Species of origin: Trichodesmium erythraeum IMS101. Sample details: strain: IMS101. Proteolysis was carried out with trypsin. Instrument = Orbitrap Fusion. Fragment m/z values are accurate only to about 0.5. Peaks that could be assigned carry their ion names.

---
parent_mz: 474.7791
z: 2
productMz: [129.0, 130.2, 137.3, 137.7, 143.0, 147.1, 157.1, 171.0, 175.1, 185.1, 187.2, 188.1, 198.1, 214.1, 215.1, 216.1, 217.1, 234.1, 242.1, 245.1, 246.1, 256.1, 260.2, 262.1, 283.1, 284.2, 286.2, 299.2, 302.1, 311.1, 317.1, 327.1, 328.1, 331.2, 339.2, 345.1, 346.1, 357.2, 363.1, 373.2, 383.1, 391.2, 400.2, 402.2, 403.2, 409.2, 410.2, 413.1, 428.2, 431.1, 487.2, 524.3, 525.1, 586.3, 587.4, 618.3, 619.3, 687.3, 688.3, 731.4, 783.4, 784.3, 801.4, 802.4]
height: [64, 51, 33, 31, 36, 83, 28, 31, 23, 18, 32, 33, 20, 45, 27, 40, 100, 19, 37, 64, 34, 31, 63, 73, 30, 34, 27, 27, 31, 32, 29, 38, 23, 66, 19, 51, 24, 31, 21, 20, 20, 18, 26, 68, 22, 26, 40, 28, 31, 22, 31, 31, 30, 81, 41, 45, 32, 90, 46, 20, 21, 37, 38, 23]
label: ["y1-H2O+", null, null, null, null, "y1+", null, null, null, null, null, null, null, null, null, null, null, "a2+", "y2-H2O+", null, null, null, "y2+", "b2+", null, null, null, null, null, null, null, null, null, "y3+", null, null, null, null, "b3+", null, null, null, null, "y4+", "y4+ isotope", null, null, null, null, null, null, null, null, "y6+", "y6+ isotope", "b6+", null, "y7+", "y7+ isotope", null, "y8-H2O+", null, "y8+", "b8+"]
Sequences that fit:
1. FNTLAAALK	confident
Calculated monoisotopic mass: 947.5440 Da
Cleavages seen: 7 of 8
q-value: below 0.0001
Observed mass: 947.544 Da